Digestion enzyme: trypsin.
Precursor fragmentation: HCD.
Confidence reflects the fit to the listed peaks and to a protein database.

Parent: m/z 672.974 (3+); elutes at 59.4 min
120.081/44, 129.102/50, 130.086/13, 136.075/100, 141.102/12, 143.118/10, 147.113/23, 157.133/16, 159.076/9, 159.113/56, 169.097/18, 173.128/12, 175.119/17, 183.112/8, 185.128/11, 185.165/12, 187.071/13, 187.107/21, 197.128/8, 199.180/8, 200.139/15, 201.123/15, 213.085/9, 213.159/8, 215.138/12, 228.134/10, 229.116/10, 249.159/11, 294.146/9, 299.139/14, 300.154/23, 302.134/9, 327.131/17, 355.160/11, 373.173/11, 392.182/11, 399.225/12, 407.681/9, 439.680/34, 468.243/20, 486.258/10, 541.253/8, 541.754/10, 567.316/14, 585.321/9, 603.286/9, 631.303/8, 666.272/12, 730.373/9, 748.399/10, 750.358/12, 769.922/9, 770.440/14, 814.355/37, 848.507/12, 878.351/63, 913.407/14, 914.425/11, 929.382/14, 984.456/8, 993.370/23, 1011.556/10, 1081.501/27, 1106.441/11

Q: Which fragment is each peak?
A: 147.113 (y1); 294.146 (y2); 666.272 (y5); 878.351 (y7); 439.680 (y7++); 993.370 (y8); 187.107 (b2); 302.134 (b3); 373.173 (b4); 486.258 (b5); 585.321 (b6); 748.399 (b7); 129.102 (y1-H2O); 130.086 (y1-NH3); 407.681 (y7-CH4SO++); 929.382 (y8-CH4SO); 814.355 (y13-NH3++); 169.097 (b2-H2O); 355.160 (b4-H2O); 468.243 (b5-H2O); 567.316 (b6-H2O); 730.373 (b7-H2O); 159.113 (a2); 157.133 (internal-AL-CO); 159.076 (internal-DA-CO); 185.128 (internal-AL); 185.165 (internal-LV-CO); 187.071 (internal-DA); 201.123 (internal-ID-CO); 213.085 (internal-DP); 213.159 (internal-LV); 229.116 (internal-ID); 299.139 (internal-YY-CO); 300.154 (internal-DAL); 327.131 (internal-YY); 392.182 (internal-YID); 399.225 (internal-VDAL); 136.075 (Imm-Y)

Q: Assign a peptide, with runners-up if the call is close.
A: {"SVDALVYYIDPDNEEM(ox)K": 0.99}

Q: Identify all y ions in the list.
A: y1, y2, y5, y7 and y8.

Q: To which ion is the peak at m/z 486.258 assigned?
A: The ion b5 accounts for m/z 486.258: the first 5 residues (SVDAL), charge 1+.